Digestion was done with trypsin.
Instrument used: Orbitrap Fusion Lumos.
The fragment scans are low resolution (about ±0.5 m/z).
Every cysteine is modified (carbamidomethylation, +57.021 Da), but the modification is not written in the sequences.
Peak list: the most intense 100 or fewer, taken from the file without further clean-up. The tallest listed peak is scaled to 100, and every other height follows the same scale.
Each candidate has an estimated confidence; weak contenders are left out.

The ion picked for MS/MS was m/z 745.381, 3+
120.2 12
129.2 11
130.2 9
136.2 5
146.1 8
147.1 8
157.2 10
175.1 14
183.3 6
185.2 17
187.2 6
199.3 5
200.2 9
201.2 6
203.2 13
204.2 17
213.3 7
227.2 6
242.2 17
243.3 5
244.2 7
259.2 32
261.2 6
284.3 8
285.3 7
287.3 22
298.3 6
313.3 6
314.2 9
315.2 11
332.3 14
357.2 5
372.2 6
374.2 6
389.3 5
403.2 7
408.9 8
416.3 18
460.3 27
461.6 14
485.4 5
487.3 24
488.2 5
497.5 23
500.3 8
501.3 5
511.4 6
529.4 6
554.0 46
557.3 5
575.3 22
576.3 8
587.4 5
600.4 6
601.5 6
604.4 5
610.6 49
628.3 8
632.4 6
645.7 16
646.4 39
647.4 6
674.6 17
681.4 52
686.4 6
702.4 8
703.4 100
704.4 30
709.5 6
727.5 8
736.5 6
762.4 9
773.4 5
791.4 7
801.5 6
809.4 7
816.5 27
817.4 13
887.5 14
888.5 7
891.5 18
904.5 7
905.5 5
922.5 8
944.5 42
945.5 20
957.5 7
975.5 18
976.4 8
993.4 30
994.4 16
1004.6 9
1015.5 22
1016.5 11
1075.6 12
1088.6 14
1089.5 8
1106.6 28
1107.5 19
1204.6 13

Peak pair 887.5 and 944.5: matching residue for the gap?
Gap: 57.0 | Match: glycine (G) | Residue mass: 57.0

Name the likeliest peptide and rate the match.
TTGSAEDFLALLAGALGADGAQGK
Estimated confidence: 0.99
Also possible: none in contention

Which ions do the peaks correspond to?
120.2	immonium F
129.2	y1-H2O
147.1	y1
175.1	a2
203.2	b2
204.2	y2
242.2	b3-H2O
314.2	y3-H2O
315.2	y3-NH3
332.3	y3
403.2	y4
460.3	y5
529.4	b6-H2O
554.0	b11^2
557.3	y6-H2O
575.3	y6
576.3	y6 M+1
610.6	b12^2
628.3	y7-H2O
645.7	b13^2
646.4	y7
647.4	y7 M+1
674.6	b14^2
703.4	y8
704.4	y8 M+1
791.4	b8-H2O
809.4	b8
816.5	y9
817.4	y9 M+1
887.5	y10
888.5	y10 M+1
904.5	b9-H2O
905.5	b9-H2O M+1
922.5	b9
944.5	y11
945.5	y11 M+1
975.5	b10-H2O
976.4	b10-H2O M+1
993.4	b10
994.4	b10 M+1
1015.5	y12
1016.5	y12 M+1
1088.6	b11-H2O
1089.5	b11-H2O M+1
1106.6	b11
1107.5	b11 M+1

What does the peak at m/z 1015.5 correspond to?
The peak at m/z 1015.5 comes from y12, that is, the last 12 residues (AGALGADGAQGK), charge 1+.